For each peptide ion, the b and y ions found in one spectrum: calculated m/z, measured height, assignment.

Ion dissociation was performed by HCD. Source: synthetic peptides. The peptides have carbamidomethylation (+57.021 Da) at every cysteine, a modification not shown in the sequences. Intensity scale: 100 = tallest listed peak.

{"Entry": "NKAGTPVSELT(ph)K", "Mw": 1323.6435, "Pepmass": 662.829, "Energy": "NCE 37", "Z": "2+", "moz": [147.113, 243.145, 285.156, 314.182, 657.286, 853.407, 1011.476, 1082.513], "intensity": [36, 100, 19, 97, 17, 27, 22, 29], "ann": ["y1", "b2", "b6^2+", "b3", "y5", "y7", "y9", "y10"]}

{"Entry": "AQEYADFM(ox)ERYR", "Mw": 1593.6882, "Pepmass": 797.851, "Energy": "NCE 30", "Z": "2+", "moz": [175.119, 200.103, 329.146, 338.182, 459.219, 492.209, 494.283, 563.246, 633.782, 678.273, 698.304, 917.430], "intensity": [31, 54, 46, 15, 100, 15, 31, 8, 31, 31, 8, 23], "ann": ["y1", "b2", "b3", "y2", "y6^2+", "b4", "y3", "b5", "y9^2+", "b6", "y10^2+", "y6"]}

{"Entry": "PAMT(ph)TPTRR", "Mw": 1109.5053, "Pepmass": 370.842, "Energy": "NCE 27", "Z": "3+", "moz": [169.097, 175.119, 265.164, 315.688, 507.234, 529.320], "intensity": [100, 97, 34, 76, 50, 44], "ann": ["b2", "y1", "y4^2+", "y5^2+", "y8^2+", "y4"]}

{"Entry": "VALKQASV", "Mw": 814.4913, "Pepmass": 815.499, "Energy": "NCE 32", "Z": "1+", "moz": [171.113, 205.118, 284.197, 404.214, 412.292, 532.309, 540.350, 611.388, 645.393, 698.420, 716.430], "intensity": [52, 5, 36, 12, 30, 57, 100, 62, 23, 26, 9], "ann": ["b2", "y2", "b3", "y4", "b4", "y5", "b5", "b6", "y6", "b7", "y7"]}

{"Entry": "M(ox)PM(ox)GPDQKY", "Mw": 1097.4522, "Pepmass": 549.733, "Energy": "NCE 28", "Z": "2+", "moz": [182.081, 245.095, 310.176, 392.131, 427.689, 438.235, 449.152, 459.196, 476.216, 546.205, 553.262, 650.314, 661.232, 707.336, 789.291, 854.371, 917.386, 951.424], "intensity": [48, 42, 62, 24, 33, 72, 15, 23, 39, 4, 6, 22, 100, 77, 95, 47, 13, 27], "ann": ["y1", "b2", "y2", "b3", "y7^2+", "y3", "b4", "b8^2+", "y8^2+", "b5", "y4", "y5", "b6", "y6", "b7", "y7", "b8", "y8"]}

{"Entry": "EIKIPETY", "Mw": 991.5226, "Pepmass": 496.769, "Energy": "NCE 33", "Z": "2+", "moz": [182.081, 243.134, 283.129, 355.708, 371.229, 406.232, 412.171, 484.313, 509.224, 581.366, 622.308, 710.408, 750.403, 811.456], "intensity": [100, 23, 55, 2, 29, 3, 2, 57, 81, 3, 8, 11, 21, 10], "ann": ["y1", "b2", "y2", "b6^2+", "b3", "b7^2+", "y3", "b4", "y4", "b5", "y5", "b6", "y6", "b7"]}

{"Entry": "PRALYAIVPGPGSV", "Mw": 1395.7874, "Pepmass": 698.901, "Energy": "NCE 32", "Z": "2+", "moz": [205.118, 254.161, 359.193, 416.214, 438.282, 513.267, 601.346, 612.335, 672.383, 785.467, 884.535, 1038.609, 1192.684], "intensity": [4, 2, 35, 10, 1, 100, 2, 8, 7, 29, 87, 12, 1], "ann": ["y2", "b2", "y4", "y5", "b4", "y6", "b5", "y7", "b6", "b7", "b8", "b10", "b12"]}

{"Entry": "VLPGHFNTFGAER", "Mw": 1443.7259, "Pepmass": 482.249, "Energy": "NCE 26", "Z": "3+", "moz": [175.119, 213.160, 375.199, 432.220, 539.757, 568.268, 579.289, 616.794, 673.336, 680.336, 794.379, 941.448], "intensity": [2, 13, 1, 12, 20, 5, 6, 100, 3, 4, 8, 10], "ann": ["y1", "b2", "y3", "y4", "y9^2+", "y10^2+", "y5", "y11^2+", "y12^2+", "y6", "y7", "y8"]}

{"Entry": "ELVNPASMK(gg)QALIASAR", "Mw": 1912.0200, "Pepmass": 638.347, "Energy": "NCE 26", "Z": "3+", "moz": [175.119, 243.134, 246.156, 259.158, 315.700, 333.188, 342.202, 404.225, 456.245, 517.309, 536.317, 601.837, 606.806, 624.335, 630.393, 642.324, 645.353, 680.872, 698.866, 701.430, 729.398, 786.420, 829.489, 835.954, 892.496, 1071.627, 1289.699], "intensity": [7, 35, 2, 2, 1, 10, 10, 34, 8, 43, 6, 4, 2, 2, 28, 3, 10, 7, 2, 22, 100, 43, 13, 44, 2, 3, 3], "ann": ["y1", "b2", "y2", "y5^2+", "y6^2+", "y3", "b3", "y4", "b4", "y5", "y9^2+", "y10^2+", "b10^2+", "b6", "y6", "b11^2+", "y11^2+", "y12^2+", "b12^2+", "y7", "y13^2+", "y14^2+", "y8", "y15^2+", "y16^2+", "y9", "y11"]}

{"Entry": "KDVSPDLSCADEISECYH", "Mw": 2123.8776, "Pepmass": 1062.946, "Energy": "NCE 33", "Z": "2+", "moz": [156.077, 244.129, 319.140, 343.198, 430.230, 479.171, 594.764, 608.213, 642.309, 659.285, 695.245, 755.393, 808.329, 842.425, 848.335, 891.851, 937.372, 1002.456, 1052.399, 1073.493, 1123.436, 1188.520, 1283.467, 1317.563, 1370.499, 1430.647, 1483.583, 1695.662], "intensity": [100, 20, 34, 21, 32, 30, 2, 9, 17, 3, 42, 11, 12, 6, 9, 2, 12, 4, 8, 3, 8, 6, 7, 6, 11, 2, 3, 1], "ann": ["y1", "b2", "y2", "b3", "b4", "y3", "b11^2+", "y4", "b6", "b12^2+", "y5", "b7", "y6", "b8", "y14^2+", "y15^2+", "y7", "b9", "y8", "b10", "y9", "b11", "y10", "b12", "y11", "b13", "y12", "y14"]}